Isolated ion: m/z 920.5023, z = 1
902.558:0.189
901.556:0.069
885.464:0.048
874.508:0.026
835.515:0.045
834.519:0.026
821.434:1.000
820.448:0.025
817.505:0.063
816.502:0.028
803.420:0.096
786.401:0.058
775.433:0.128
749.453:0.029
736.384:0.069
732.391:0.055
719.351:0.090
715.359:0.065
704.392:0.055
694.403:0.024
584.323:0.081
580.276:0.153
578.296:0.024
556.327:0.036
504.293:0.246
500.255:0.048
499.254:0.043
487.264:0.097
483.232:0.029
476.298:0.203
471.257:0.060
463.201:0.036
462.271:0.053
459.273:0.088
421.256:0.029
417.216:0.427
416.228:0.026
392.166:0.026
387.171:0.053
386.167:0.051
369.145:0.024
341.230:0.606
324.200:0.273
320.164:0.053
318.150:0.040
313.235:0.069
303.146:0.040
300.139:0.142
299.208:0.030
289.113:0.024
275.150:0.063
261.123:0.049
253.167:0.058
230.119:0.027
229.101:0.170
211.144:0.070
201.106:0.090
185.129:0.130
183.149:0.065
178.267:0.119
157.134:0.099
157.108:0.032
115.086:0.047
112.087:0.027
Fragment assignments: 112.09 (imm(R-NH3)); 157.13 (a2); 185.13 (b2); 300.14 (int. PMA); 313.24 (a3); 320.16 (y3); 341.23 (b3); 392.17 (int. YPM); 417.22 (y4); 463.20 (int. YPMA); 476.30 (a4); 487.26 (b4-NH3); 504.29 (b4); 580.28 (y5); 584.32 (b5-NH3); 704.39 (a6); 715.36 (b6-NH3); 719.35 (y6-NH3); 732.39 (b6); 736.38 (y6); 775.43 (a7); 786.40 (b7-NH3); 803.42 (b7)
Interpretation: ALRYPMAV
How sure: 99%
Could also be: none
PTMs: none; Chemical formula: C42H69N11O10S; Theoretical neutral mass: 919.4950 Da; Precursor error: +0.1 ppm; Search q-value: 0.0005; Source protein: Large ribosomal subunit protein eL36 (RPL36, Q9Y3U8); Species: Homo sapiens; Observed mass: 919.495 Da

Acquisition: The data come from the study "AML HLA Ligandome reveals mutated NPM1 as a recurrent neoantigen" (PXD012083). The sample is from Homo sapiens. Digestion: none; peptides measured without protease treatment. Precursors were fragmented using HCD.